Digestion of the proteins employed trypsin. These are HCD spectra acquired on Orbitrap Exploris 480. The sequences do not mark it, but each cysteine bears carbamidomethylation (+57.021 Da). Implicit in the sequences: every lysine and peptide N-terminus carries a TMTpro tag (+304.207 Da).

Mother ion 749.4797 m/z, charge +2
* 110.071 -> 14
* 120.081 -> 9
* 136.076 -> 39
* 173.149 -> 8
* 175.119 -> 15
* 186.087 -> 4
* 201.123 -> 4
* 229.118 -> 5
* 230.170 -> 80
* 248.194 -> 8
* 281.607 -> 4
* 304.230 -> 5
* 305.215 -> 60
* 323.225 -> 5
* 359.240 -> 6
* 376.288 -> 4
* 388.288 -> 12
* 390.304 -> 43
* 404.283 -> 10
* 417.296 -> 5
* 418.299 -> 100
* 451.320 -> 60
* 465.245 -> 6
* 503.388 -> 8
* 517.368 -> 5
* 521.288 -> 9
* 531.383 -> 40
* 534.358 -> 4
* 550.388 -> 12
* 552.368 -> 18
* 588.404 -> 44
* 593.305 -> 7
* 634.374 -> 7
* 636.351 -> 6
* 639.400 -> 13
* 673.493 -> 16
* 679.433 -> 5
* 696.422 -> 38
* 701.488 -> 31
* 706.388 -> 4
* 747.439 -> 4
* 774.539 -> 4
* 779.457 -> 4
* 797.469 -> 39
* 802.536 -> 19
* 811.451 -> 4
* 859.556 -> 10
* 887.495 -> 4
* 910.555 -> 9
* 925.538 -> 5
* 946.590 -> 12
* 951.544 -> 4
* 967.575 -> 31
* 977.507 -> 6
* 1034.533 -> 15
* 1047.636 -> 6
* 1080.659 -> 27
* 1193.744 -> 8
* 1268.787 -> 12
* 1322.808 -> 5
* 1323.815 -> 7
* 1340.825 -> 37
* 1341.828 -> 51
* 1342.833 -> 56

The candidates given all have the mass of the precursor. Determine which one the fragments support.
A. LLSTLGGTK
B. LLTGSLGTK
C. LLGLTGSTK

Select C (LLGLTGSTK). Match counts for b and y ions: 8 for A, 8 for B and 16 for C.

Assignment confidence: 0.99
Fragment assignments:
305.215 whole tag
390.304 a1
418.299 b1
451.320 y1
503.388 a2
531.383 b2
534.358 y2-18
552.368 y2
588.404 b3
639.400 y3
673.493 a4
696.422 y4
701.488 b4
774.539 a5
779.457 y5-18
797.469 y5
802.536 b5
859.556 b6
910.555 y6
946.590 b7
967.575 y7
1047.636 b8
1080.659 y8
Likely co-fragmented peptide: TDLDLDGYVSGQEVK [z=3] - b2 521.288, y2 550.388, b3 634.374, y3 679.433, y6 951.544, b6 977.507, b7 1034.533